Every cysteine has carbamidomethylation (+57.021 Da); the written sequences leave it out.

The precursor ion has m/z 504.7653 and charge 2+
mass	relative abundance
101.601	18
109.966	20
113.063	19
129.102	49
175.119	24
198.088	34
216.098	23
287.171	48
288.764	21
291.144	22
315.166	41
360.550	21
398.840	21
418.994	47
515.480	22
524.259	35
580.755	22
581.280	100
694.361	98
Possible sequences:
1) ASGVIGPHDR	99%
Formula: C42H69N15O14
Share of listed intensity explained: 62%
Cleavages seen: 5 of 9
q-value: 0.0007
Protein match: threonine synthase (LOC112276588, A0A2K1IH59)
Position in protein: 510-519
Residues whose order the peaks leave open: A1-G3, P7-D9
Peak annotations:
y(1) 175.12
y(4) 524.26
y(5) 581.28
y(5)²⁺ 291.14
y(6) 694.36
b(3) 216.10
b(4) 315.17
b(3)-H2O 198.09
a(4) 287.17

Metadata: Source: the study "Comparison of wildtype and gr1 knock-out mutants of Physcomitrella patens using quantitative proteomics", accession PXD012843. Sample origin: Physcomitrium patens. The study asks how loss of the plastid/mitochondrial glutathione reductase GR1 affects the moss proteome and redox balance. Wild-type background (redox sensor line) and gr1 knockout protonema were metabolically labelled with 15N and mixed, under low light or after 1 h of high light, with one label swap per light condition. The sample: material: protonema; treatment: high light; time: 1 h; mixed genotypes: wild type background (plastid roGFP2 sensor line) and gr1 knockout. The protein sample was treated with trypsin for digestion. Measured on Q Exactive (HCD).